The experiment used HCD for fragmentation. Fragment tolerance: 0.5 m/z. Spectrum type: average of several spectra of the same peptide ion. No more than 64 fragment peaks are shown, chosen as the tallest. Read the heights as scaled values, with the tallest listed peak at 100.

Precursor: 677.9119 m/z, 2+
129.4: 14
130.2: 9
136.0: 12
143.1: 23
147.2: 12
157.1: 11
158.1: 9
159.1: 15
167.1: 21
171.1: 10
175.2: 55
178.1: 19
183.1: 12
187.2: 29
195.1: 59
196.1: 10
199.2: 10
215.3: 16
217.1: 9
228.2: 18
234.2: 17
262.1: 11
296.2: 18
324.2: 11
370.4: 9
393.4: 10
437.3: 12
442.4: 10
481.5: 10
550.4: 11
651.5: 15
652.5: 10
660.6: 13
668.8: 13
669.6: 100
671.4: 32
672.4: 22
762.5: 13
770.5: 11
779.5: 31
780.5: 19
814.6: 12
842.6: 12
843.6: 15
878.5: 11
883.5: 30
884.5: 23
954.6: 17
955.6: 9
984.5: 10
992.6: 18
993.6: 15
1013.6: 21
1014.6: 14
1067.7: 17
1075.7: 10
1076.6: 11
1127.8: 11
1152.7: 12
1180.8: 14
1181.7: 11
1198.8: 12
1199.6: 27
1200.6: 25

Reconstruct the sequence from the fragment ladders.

The precursor at m/z 677.9119, charge 2+, has a neutral mass of 1353.809 Da.

For the y series, read from the C-terminus and start from water plus a proton (19.018):
y1 175.2: +156.2 = R
y 814.6: +639.4 = an unresolved gap
y 1014.6: +200.0 = tentatively A + E, or C + P, or L/I + S, or T + V, order unknown
y 1127.8: +113.2 = L/I
y 1198.8: +71.0 = A
Spacing between the final y ion and MH+: 156.0 = R

The b series is read from the N-terminus and starts from a proton (1.007):
b2 228.2: +227.2 = tentatively A + R, or K/Q + V, or L/I + N, order unknown
b 770.5: +542.3 = an unresolved gap
b 883.5: +113.0 = L/I
b 954.6: +71.1 = A
b 1067.7: +113.1 = L/I
b 1180.8: +113.1 = L/I
The whole peptide (MH+ - H2O) lies 156.0 above the last b ion, matching R

The complement of y 814.6 lies 229.3 from b 770.5: tentatively D + N, or K/Q + T, order unknown

These singly charged ions give only part of the sequence: RAL{200.0}{229.3}LALLR. Each L may be isoleucine.

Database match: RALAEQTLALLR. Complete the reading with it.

200.0 = AE (calculated 200.080)
229.3 = QT (calculated 229.106)
The whole peptide comes to 1353.809 Da, against 1353.809 measured.

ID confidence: confident
Peak labels: 157.1 -> y1-H2O | 175.2 -> y1 | 228.2 -> b2 | 324.2 -> b3-NH3 | 651.5 -> b6-H2O | 668.8 -> parent-H2O²⁺ | 770.5 -> b7 | 814.6 -> y7 | 883.5 -> b8 | 954.6 -> b9 | 955.6 -> b9+i | 1014.6 -> y9 | 1067.7 -> b10 | 1127.8 -> y10 | 1152.7 -> a11 | 1180.8 -> b11 | 1198.8 -> y11